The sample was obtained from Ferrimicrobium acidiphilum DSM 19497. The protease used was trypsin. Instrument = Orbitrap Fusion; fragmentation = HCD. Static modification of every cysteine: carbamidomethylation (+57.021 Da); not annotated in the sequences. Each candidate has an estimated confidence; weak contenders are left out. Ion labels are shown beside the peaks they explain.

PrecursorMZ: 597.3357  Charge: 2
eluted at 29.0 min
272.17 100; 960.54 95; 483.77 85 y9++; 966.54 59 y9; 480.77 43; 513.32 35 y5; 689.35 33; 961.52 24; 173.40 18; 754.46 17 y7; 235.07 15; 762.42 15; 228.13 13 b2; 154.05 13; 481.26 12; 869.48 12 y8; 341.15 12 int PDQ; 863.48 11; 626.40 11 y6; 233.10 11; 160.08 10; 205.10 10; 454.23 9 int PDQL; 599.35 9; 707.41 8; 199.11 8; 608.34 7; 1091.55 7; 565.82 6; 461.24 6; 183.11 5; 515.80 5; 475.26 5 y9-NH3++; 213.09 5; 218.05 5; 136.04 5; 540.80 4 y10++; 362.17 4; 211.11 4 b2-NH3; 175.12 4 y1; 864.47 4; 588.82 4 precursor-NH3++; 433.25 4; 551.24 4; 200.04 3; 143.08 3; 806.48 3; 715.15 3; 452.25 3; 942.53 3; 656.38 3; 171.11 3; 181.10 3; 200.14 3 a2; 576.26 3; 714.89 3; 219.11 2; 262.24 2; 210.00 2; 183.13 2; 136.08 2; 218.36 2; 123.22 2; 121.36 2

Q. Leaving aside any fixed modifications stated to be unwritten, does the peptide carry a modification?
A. None to report.

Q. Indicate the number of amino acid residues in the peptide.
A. It contains 11 residues.

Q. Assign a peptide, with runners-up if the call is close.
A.
1) LNPDQLPLGAR, 99%

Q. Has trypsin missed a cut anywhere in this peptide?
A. None were missed.

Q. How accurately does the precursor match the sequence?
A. Using the theoretical m/z of 597.3355, one obtains an error of +0.4 ppm.

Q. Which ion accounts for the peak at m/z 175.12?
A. m/z: 175.12 | Ion: y1 | Description: the last residue (R), charge 1+